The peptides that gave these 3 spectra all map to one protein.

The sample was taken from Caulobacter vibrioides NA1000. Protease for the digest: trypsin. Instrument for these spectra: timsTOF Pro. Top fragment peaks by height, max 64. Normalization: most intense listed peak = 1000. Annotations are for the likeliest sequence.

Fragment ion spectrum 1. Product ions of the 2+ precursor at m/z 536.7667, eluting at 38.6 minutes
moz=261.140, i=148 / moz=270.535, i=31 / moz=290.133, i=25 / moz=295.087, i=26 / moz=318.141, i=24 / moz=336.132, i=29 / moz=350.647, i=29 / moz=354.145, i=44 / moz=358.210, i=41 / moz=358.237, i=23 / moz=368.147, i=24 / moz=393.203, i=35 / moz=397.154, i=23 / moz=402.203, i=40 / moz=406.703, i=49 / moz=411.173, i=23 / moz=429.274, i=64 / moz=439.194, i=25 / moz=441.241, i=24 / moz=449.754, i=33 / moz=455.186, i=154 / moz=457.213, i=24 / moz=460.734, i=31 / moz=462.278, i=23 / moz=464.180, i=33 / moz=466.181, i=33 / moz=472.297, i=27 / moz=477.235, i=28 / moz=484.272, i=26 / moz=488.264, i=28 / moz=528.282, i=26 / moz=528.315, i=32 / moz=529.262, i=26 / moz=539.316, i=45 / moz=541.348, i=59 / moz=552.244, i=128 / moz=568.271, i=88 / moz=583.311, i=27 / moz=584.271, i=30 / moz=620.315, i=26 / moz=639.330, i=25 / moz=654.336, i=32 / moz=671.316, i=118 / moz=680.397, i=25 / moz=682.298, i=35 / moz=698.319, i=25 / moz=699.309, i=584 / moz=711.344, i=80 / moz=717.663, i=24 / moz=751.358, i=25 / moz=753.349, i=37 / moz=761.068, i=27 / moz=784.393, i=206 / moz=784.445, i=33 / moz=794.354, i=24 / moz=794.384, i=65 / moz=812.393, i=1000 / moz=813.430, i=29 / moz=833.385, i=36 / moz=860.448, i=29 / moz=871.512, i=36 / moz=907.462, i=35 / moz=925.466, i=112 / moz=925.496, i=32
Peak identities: y2 +LE at 261.14; b3 +SHE at 354.15; b4 +T at 455.19; b5 +P at 552.24; b6 +F at 699.31; b7 +L at 812.39; b7++ at 406.70; b8 +L at 925.47; b3-H2O at 336.13; b7-H2O at 794.38; b8-H2O at 907.46; a6 at 671.32; a7 at 784.39; internal PFL at 358.21
Assignment: SHETPFLLE
Reliability: 98%

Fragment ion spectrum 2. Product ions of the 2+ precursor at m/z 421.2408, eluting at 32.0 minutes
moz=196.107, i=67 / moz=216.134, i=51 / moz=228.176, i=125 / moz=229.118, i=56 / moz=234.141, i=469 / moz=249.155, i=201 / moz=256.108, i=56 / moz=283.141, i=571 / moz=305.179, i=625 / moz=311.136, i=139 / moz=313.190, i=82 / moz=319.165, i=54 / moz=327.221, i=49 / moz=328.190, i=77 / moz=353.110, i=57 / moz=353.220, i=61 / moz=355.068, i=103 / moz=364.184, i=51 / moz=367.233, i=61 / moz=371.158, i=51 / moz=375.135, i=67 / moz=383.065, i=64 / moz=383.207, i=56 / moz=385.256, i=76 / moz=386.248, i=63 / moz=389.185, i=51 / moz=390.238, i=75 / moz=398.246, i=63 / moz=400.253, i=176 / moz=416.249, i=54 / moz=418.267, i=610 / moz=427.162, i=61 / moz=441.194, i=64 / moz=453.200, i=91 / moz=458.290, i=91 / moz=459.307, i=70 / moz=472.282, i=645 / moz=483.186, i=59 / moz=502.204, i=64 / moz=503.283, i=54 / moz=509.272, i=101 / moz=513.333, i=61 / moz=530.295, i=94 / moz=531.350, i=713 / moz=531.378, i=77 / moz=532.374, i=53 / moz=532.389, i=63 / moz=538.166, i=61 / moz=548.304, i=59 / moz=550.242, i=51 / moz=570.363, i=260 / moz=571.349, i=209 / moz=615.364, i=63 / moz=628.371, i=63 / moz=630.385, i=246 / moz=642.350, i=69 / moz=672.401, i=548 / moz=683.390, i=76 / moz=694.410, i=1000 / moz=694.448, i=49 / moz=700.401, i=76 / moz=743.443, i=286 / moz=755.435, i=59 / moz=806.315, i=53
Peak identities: y2 +SK at 234.14; y3 +A at 305.18; y4 +L at 418.27; y5 +I at 531.35; y6 +Y at 694.41; b2 +FY at 311.14; y2-H2O at 216.13; y4-H2O at 400.25; y5-H2O at 513.33; a2 at 283.14; internal YIL at 390.24
Assignment: FYILASK
Reliability: 99%

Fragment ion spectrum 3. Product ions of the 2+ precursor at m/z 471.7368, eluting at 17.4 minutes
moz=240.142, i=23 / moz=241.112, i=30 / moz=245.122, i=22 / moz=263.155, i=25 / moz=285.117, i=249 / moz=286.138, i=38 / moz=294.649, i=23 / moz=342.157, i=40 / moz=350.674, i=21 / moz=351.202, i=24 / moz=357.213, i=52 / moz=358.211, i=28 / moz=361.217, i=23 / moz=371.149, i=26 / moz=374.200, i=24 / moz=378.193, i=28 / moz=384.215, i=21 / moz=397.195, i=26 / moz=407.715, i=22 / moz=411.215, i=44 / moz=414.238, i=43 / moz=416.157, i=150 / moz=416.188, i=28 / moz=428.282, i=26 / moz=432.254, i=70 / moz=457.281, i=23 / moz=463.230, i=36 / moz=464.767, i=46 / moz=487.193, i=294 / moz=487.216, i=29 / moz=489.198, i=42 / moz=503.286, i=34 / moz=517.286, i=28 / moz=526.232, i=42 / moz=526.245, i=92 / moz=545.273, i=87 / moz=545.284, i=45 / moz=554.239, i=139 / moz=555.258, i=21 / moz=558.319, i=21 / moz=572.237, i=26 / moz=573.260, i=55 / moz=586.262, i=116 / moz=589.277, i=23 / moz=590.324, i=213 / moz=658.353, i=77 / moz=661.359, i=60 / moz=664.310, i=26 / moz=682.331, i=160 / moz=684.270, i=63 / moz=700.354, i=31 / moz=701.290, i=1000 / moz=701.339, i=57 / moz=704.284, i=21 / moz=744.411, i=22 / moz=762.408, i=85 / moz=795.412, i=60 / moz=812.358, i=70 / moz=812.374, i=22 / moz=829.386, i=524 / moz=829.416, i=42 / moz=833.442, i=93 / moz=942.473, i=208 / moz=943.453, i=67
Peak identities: y2 +HE at 285.12; y3 +M at 416.16; y4 +A at 487.19; y5 +V at 586.26; y6 +D at 701.29; y7 +K at 829.39; b3 +LKD at 357.21; b6 +VAM at 658.35; b7 +H at 795.41; y7-NH3 at 812.36; internal DVA at 286.14
Assignment: LKDVAMHE
Reliability: 99%

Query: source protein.
2'-deoxycytidine 5'-triphosphate deaminase (CCNA_02320, A0A0H3C8S3).

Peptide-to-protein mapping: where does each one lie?
LKDVAMHE (67-74), FYILASK (231-237), SHETPFLLE (290-298).

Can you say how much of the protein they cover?
Coverage: 24 of 341 residues, 7%.